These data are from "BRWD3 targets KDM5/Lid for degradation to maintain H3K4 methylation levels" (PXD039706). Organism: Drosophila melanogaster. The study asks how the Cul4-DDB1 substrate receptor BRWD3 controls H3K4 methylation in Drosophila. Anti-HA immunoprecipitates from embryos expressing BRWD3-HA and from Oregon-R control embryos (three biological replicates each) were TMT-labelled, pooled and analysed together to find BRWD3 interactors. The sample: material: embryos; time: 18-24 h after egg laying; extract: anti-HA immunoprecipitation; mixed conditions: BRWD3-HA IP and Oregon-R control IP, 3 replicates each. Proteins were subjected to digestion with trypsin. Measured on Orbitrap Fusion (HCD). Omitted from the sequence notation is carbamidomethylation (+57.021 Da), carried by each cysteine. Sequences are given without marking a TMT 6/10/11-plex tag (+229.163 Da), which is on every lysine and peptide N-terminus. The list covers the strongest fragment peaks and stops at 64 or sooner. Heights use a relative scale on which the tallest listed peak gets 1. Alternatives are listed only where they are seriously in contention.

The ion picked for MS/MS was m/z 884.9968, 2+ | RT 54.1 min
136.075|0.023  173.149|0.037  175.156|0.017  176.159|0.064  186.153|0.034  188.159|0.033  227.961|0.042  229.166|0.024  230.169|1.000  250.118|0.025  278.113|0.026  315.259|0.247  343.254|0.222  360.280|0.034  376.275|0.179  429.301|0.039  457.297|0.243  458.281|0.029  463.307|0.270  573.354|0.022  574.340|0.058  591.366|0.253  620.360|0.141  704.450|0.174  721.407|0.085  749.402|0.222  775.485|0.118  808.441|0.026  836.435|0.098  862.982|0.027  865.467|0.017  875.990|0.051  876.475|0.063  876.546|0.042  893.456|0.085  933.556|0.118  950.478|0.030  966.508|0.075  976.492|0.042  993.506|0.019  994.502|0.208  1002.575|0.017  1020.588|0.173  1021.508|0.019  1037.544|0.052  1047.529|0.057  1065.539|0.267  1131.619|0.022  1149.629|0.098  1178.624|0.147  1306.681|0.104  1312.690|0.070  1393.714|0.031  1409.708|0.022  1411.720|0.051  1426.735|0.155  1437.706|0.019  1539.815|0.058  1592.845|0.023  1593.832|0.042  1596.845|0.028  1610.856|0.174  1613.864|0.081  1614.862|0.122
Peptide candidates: {"INYESGTAIQSK": "99%"}
Modified residues: only the fixed ones
Error: +1.0 ppm
Explained intensity: 84%
Backbone bonds with an ion: 11 of 11
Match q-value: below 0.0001
Organism: Drosophila melanogaster
Neutral mass: 1767.979 Da
Order not fixed by the main ion series: none
Fragment matches:
- imm Y, 136.075
- whole tag, 230.169
- internal NY-CO, 250.118
- internal NY, 278.113
- a1, 315.259
- b1, 343.254
- y1, 376.275
- a2, 429.301
- b2, 457.297
- y7-H2O²⁺, 458.281
- y2, 463.307
- y3-H2O, 573.354
- y3-NH3, 574.340
- y3, 591.366
- b3, 620.360
- y4, 704.450
- a4, 721.407
- b4, 749.402
- y5, 775.485
- a5, 808.441
- b5, 836.435
- prec-H2O²⁺, 875.990
- prec-NH3²⁺, 876.475
- b6, 893.456
- y7, 933.556
- a7, 966.508
- b7-H2O, 976.492
- b7, 994.502
- y8-H2O, 1002.575
- y8, 1020.588
- a8, 1037.544
- b8-H2O, 1047.529
- b8, 1065.539
- y9-H2O, 1131.619
- y9, 1149.629
- b9, 1178.624
- b10, 1306.681
- y10, 1312.690
- b11, 1393.714
- y11-NH3, 1409.708
- y11, 1426.735